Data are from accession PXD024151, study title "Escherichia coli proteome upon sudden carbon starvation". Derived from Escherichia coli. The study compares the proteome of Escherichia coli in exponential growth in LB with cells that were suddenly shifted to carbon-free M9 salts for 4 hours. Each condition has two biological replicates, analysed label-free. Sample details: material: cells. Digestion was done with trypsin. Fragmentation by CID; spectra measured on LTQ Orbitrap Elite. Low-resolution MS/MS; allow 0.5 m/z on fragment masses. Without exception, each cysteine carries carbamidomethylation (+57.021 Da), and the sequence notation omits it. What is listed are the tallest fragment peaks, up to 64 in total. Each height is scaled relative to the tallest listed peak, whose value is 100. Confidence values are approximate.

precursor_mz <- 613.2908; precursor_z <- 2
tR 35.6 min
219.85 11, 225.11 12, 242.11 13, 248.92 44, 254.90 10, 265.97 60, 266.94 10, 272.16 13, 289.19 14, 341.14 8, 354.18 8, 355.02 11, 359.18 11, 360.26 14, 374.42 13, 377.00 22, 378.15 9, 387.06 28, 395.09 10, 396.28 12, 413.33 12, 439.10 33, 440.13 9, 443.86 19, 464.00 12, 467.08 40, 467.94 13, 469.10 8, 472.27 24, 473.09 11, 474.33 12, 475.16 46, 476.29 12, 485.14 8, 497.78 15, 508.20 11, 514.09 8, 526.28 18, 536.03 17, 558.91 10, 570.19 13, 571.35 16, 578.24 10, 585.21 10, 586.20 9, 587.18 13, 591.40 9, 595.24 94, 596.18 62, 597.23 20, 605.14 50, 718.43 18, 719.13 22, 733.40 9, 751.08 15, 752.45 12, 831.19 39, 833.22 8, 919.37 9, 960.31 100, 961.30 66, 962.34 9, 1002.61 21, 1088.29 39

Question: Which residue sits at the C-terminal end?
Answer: R = arginine.

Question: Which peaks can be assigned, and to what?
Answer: b2-NH3 at 248.92, b2 at 265.97, y2 at 289.19, b3-H2O at 377.00, b3 at 395.09, y3 at 475.16, y3 13C at 476.29, b4 at 508.20, b6 at 751.08, y6 at 831.19, y7 at 960.31, y7 13C at 961.30, y8 at 1088.29

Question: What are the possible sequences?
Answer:
1) HQEINEWNR [secure, 99%]